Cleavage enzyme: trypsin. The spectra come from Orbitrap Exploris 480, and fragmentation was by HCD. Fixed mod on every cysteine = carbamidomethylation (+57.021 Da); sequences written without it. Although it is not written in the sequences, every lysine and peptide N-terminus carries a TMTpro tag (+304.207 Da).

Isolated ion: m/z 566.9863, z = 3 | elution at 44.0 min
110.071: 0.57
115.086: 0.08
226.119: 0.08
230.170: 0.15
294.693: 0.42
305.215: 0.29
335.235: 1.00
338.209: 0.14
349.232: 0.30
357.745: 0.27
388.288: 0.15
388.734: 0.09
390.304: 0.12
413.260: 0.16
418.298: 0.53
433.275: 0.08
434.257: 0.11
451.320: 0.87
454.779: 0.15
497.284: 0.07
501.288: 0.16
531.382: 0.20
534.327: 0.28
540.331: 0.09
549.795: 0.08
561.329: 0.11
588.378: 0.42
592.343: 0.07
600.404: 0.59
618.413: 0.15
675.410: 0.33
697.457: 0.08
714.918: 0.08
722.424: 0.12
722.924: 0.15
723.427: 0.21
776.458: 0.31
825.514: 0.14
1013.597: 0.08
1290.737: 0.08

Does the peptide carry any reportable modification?
Yes. What should be reported: phosphorylation on S3.

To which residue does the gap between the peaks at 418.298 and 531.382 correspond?
Between the peaks lies a gap of 113.084, matching leucine or isoleucine (L/I), for which the residue mass is 113.084.

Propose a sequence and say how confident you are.
LIS(ph)PQTSHK (0.99)

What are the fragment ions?
451.320 (y1); 600.404 (b3-H3PO4); 110.071 (Imm-H); 418.298 (b1); 294.693 (y2²⁺); 588.378 (y2); 675.410 (y3); 776.458 (y4); 305.215 (cleaved tag); 534.327 (parent-H3PO4³⁺); 531.382 (b2); 501.288 (y6²⁺); 338.209 (y3²⁺); 825.514 (b5-H3PO4); 390.304 (a1); 388.734 (y4²⁺); 226.119 (internal-PQ); 1013.597 (b7-H3PO4); 697.457 (b4-H3PO4); 592.343 (y8-H3PO4²⁺)

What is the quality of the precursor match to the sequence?
The theoretical m/z is 566.9860, which gives an error of +0.5 ppm.

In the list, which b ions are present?
b1 and b2.